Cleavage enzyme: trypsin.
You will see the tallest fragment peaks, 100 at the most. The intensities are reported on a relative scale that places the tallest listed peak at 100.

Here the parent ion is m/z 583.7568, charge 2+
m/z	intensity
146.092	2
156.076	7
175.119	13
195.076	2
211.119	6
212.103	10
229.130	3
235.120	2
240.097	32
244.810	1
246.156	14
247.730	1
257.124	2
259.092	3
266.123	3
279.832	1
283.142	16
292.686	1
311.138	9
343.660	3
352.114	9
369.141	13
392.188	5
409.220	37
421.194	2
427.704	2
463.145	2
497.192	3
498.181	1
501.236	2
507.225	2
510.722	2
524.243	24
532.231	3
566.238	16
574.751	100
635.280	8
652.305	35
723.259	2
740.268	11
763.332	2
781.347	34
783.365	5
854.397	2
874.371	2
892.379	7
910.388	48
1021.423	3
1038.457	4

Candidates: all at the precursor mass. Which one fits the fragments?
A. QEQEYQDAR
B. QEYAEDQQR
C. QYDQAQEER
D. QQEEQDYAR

Candidate D: QQEEQDYAR. Counting the matched b and y ions gives 5 for A, 2 for B, 2 for C and 9 for D.

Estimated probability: 0.99
Fragment matches: y1+ 175.119; y2+ 246.156; y3+ 409.220; y4+ 524.243; y5+ 652.305; y6+ 781.347; y7+ 910.388; y8+ 1038.457; b2+ 257.124; y3-NH3+ 392.188; y5-NH3+ 635.280; y6-H2O+ 763.332; y7-H2O+ 892.379; y8-NH3+ 1021.423; y8-H2O++ 510.722; b2-NH3+ 240.097; b3-NH3+ 369.141; b4-NH3+ 498.181; a2+ 229.130; precursor-H2O++ 574.751; int EE 259.092